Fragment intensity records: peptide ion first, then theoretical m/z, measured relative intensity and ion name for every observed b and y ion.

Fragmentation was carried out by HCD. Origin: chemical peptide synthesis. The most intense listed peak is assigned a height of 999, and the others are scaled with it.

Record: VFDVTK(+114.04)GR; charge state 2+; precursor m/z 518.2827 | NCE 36
175.119 50 y1
232.140 70 y2
247.144 100 b2
362.171 160 b3
468.749 10 y7^2+
474.278 110 y3
575.326 450 y4
674.394 400 y5
789.421 999 y6
936.490 240 y7

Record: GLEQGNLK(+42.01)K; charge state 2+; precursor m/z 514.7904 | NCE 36
147.113 320 y1
171.113 759 b2
300.155 90 b3
317.218 999 y2
365.216 10 y6^2+
428.214 10 b4
430.302 340 y3
544.345 150 y4
599.278 10 b6
601.367 939 y5
729.425 240 y6
858.468 300 y7

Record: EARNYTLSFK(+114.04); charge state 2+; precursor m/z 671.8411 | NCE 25
261.156 999 y1
357.188 20 b3
408.224 629 y2
468.233 10 b8^2+
471.231 30 b4
495.256 539 y3
571.801 20 y8^2+
607.320 50 y9^2+
608.340 130 y4
634.294 160 b5
709.388 70 y5
735.342 180 b6
848.426 689 b7
872.451 20 y6
935.458 579 b8
986.494 10 y7
1082.526 709 b9
1142.595 10 y8

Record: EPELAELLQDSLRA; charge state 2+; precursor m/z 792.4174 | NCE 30
227.103 153 b2
246.156 129 y2
356.145 153 b3
359.240 59 y3
446.272 294 y4
469.229 94 b4
540.266 129 b5
561.299 317 y5
669.309 59 b6
689.358 658 y6
727.896 118 y13^2+
782.393 59 b7
802.442 870 y7
915.526 740 y8
1044.568 999 y9
1115.605 928 y10
1228.690 223 y11
1357.732 129 y12

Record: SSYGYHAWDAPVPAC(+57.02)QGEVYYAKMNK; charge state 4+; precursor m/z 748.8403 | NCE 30
147.113 20 y1
175.071 40 b2
261.156 60 y2
392.196 70 y3
459.231 10 y7^2+
520.291 60 y4
553.594 300 y14^3+
569.733 40 b10^2+
591.328 70 y5
601.797 10 y10^2+
618.259 140 b11^2+
665.827 20 y11^2+
695.278 20 b6
745.842 140 y12^2+
754.392 110 y6
766.315 70 b7
781.361 70 y13^2+
829.887 999 y14^2+
879.421 70 y15^2+
917.455 130 y7
927.948 60 y16^2+
952.395 40 b8
1016.523 40 y8
1067.422 100 b9
1138.459 340 b10
1202.587 80 y10
1330.646 20 y11
1334.580 80 b12

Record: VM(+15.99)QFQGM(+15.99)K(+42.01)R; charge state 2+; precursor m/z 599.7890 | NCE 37
175.119 519 y1
247.111 769 b2
345.224 350 y2
375.170 380 b3
492.260 50 y3
522.238 50 b4
549.281 999 y4
677.340 649 y5
824.408 669 y6
952.467 659 y7

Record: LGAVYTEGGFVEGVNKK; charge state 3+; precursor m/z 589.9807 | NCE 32
147.113 170 y1
171.113 969 b2
242.150 889 b3
273.174 30 y5^2+
275.208 90 y2
337.695 20 y6^2+
341.218 120 b4
387.229 40 y7^2+
389.251 210 y3
460.764 40 y8^2+
488.319 30 y4
489.274 30 y9^2+
504.282 110 b5
517.785 260 y10^2+
545.341 420 y5
582.306 320 y11^2+
605.329 200 b6
632.830 669 y12^2+
674.383 519 y6
714.362 999 y13^2+
734.372 50 b7
763.896 210 y14^2+
773.452 360 y7
791.393 20 b8
799.415 120 y15^2+
827.925 420 y16^2+
848.415 20 b9
920.520 140 y8
977.541 170 y9
1034.563 619 y10
1163.605 330 y11
1264.653 240 y12
1427.717 90 y13

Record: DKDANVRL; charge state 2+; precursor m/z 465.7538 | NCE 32
132.102 10 y1
244.129 70 b2
288.203 40 y2
359.156 80 b3
387.271 50 y3
400.206 40 b7^2+
408.240 140 y7^2+
430.193 10 b4
501.314 120 y4
572.352 410 y5
687.378 999 y6

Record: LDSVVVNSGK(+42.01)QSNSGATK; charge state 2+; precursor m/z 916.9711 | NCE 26
147.113 40 y1
229.118 60 b2
248.160 100 y2
316.150 180 b3
319.198 40 y3
376.219 90 y4
415.219 270 b4
463.251 80 y5
514.287 310 b5
553.775 10 y11^2+
577.294 90 y6
610.797 30 y12^2+
613.356 120 b6
660.331 80 y13^2+
664.326 210 y7
709.865 70 y14^2+
727.398 50 b7
759.400 20 y15^2+
792.385 170 y8
793.394 30 b16^2+
802.916 30 y16^2+
814.430 50 b8
962.490 80 y9
1019.512 380 y10
1041.557 10 b10
1106.544 460 y11
1169.616 10 b11
1220.587 999 y12
1319.655 779 y13
1418.723 330 y14